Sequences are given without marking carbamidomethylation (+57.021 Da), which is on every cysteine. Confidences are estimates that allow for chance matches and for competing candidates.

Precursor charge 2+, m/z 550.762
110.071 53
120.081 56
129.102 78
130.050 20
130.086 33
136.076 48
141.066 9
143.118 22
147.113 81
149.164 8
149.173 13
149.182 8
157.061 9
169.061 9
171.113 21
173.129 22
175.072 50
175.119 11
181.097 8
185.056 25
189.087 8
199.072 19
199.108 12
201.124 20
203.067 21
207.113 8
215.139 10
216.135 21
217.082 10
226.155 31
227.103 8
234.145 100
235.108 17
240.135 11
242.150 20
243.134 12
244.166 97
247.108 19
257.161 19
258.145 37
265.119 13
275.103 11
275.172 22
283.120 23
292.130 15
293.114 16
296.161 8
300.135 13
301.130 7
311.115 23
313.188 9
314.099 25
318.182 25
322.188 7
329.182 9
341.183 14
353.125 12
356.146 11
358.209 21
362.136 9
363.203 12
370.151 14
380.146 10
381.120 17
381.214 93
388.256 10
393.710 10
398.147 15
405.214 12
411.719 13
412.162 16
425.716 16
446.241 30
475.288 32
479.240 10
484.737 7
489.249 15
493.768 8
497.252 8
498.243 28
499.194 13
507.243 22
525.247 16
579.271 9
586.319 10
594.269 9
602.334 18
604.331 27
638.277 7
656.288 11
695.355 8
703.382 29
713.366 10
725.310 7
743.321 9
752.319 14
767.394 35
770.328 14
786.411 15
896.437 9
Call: N(-nh3)YHTLMNPK
P(correct): 70%
Peaks accounted for: immonium H = 110.07; y1-18 = 129.10; y1-17 = 130.09; immonium Y = 136.08; y1 = 147.11; y2-18 = 226.16; y2 = 244.17; y3-17 = 341.18; y3 = 358.21; a3 = 370.15; b3-17 = 381.12; b3 = 398.15; y7-18^2 = 411.72; y4 = 489.25; b4 = 499.19; b5-18 = 594.27; y5 = 602.33; y6 = 703.38; b6-18 = 725.31; b6 = 743.32

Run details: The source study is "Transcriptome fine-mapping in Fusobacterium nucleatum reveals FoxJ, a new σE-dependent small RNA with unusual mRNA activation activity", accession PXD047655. Sample from Fusobacterium nucleatum subsp. nucleatum ATCC 23726. The sample was digested using trypsin. Instrument and fragmentation method: Orbitrap Fusion, HCD.